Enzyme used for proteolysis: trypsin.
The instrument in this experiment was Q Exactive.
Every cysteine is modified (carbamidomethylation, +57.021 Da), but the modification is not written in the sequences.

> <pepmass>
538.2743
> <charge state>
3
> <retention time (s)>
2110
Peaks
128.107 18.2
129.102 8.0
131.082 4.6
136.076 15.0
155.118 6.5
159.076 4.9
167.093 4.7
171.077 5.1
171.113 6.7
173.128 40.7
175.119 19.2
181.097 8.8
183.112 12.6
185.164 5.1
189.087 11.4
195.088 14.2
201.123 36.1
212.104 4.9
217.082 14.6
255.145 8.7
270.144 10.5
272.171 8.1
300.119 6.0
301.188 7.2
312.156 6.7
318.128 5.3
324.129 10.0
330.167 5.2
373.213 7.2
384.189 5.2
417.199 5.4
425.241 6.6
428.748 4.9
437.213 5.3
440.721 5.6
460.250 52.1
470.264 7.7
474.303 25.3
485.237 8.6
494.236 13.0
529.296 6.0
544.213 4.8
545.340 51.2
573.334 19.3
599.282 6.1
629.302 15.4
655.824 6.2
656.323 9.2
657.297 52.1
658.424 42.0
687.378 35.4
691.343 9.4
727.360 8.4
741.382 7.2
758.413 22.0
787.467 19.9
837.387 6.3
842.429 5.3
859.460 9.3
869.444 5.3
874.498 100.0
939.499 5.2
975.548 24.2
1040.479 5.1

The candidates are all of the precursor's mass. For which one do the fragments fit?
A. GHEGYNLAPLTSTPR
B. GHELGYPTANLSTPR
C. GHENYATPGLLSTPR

Selected: B, GHELGYPTANLSTPR. A count of matched b and y ions gives 7 for A, 13 for B and 8 for C.

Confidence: very strong, 99%
Fragment ions:
460.250	y4
657.297	b6
687.378	y6
758.413	y7
573.334	y5
175.119	y1
629.302	a6
136.076	immonium Y
195.088	b2
494.236	b5
270.144	internal-PTA
324.129	b3
859.460	y8
255.145	y2-NH3
272.171	y2
741.382	y7-NH3
837.387	b8-H2O
437.213	b4
842.429	y8-NH3
384.189	internal-PTAN
1040.479	b10
167.093	a2
Probable co-eluting peptide: VTSELATVVR (2+), giving b2 201.123, b4 417.199, y4 474.303, y5 545.340, y6 658.424, y7 787.467, y8 874.498, y9 975.548